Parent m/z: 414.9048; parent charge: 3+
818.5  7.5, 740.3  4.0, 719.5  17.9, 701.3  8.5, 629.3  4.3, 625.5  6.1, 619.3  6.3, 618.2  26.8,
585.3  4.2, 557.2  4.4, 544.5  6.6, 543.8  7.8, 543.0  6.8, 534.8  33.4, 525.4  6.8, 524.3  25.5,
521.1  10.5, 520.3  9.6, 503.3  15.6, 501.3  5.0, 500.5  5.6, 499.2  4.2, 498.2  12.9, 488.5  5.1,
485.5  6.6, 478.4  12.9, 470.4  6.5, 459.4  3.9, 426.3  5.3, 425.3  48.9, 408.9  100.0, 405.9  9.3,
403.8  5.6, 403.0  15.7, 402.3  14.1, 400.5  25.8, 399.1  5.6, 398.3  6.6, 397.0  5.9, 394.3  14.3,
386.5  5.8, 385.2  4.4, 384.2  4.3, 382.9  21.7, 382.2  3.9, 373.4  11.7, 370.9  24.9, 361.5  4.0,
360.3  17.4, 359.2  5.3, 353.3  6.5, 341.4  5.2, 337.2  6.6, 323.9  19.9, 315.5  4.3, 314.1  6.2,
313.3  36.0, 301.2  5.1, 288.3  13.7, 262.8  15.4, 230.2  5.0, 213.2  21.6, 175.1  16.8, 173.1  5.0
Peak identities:
175.1  y1
288.3  y2
425.3  y3
213.2  y3²⁺
524.3  y4
262.8  y4²⁺
625.5  y5
313.3  y5²⁺
370.9  y6²⁺
301.2  b1
402.3  b2
503.3  b3
618.2  b4
719.5  b5
360.3  b5²⁺
818.5  b6
478.4  b7²⁺
534.8  b8²⁺
384.2  b2-H2O
408.9  prec-H2O³⁺
426.3  y3 M+1
525.4  y4 M+1
619.3  b4 M+1
Peptide call: [TMT6plex]-ATTN[Deamidated]TVHIR
ID confidence: firm
Modifications: a TMT 6/10/11-plex tag on the N-terminus and deamidation on N4; Monoisotopic mass: 1241.6931 Da; Share of listed intensity explained: 60%; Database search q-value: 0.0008; Order not shown by the fragments: none

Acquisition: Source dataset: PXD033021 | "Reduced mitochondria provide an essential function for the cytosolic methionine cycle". The material is from Paratrimastix pyriformis. The protease here was trypsin. MS2 spectra: CID, acquired on Orbitrap Fusion. Expect fragment mass errors of up to 0.5 m/z.